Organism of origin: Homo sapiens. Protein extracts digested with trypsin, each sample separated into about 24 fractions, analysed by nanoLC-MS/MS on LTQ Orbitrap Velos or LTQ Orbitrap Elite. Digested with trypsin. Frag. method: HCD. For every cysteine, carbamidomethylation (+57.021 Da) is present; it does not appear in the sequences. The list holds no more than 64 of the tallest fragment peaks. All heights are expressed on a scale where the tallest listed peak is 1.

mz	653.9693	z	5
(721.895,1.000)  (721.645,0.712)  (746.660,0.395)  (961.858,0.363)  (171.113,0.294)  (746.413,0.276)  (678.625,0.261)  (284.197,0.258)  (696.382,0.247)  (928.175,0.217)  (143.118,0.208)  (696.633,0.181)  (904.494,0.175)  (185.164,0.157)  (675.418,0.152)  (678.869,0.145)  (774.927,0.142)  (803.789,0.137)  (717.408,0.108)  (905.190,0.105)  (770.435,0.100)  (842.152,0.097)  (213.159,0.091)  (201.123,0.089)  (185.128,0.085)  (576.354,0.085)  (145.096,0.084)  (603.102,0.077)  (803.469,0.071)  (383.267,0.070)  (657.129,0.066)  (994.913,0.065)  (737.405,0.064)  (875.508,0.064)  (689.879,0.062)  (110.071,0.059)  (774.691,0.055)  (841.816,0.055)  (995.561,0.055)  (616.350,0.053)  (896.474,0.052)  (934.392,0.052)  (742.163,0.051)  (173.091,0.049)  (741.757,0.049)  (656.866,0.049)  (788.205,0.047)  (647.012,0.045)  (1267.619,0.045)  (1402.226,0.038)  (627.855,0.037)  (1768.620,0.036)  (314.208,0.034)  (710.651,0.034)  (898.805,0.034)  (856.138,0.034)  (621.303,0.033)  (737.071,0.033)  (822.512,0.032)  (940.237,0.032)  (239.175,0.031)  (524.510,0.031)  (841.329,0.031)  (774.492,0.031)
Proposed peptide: VALVTASTDGIGFAIARRLAQDGAHVVVSSRK (0.90)
Theoretical neutral mass: 3264.8055 Da | Mass error: +1.4 ppm | Matched intensity: 27% | From protein: Dehydrogenase/reductase SDR family member 4 (DHRS4, Q9BTZ2) | Location: 34-65 | Stretches of unproven order: V1-A2, S7-T8, G10-H25, V28-K32
Peaks accounted for:
110.071  immonium H
143.118  a2
171.113  b2
284.197  b3
314.208  int. LVT
383.267  b4
576.354  y5
675.418  y6
774.492  y7
803.469  y23^3
841.816  y24^3
842.152  y24^3 isotope
904.494  y26^3
928.175  y27^3
961.858  y28^3